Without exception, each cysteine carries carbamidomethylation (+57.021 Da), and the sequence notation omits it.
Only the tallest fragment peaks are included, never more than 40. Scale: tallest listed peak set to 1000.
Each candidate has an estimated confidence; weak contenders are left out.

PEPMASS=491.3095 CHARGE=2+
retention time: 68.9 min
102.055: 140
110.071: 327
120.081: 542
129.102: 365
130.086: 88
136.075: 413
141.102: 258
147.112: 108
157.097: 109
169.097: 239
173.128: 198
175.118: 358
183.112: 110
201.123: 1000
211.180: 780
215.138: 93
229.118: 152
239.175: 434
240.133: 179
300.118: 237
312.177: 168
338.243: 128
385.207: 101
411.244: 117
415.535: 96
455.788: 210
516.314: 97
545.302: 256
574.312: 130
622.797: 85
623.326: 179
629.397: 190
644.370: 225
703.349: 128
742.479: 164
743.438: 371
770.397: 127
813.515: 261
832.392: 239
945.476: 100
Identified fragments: 175.118 y1, 813.515 y7, 141.102 a2, 169.097 b2, 455.788 y8++, 629.397 y5, 240.133 b3, 742.479 y6, 102.055 imm(E), 516.314 y4
Proposed peptide: APALLELVR (confident)
PTMs: none
Formula: C45H80N12O12
Precursor error: +2.6 ppm
Intensity explained: 22%
Bond coverage: 6 of 8
From protein: Angiomotin-like protein 1 (AMOTL1, Q8IY63)
Residues: 663-671
Observed mass: 980.604 Da
Peptide ends: one end was not made by the enzyme
Stretches of unproven order: E6-V8

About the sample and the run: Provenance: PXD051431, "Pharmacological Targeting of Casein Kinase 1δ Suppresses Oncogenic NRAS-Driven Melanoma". Species sampled: Homo sapiens. Conditions of this sample: material: cells; treatment: bait: FLAG-S-USP46; extract: tandem affinity purification (anti-FLAG then S-protein). Protease used: trypsin. These are HCD spectra acquired on Q Exactive.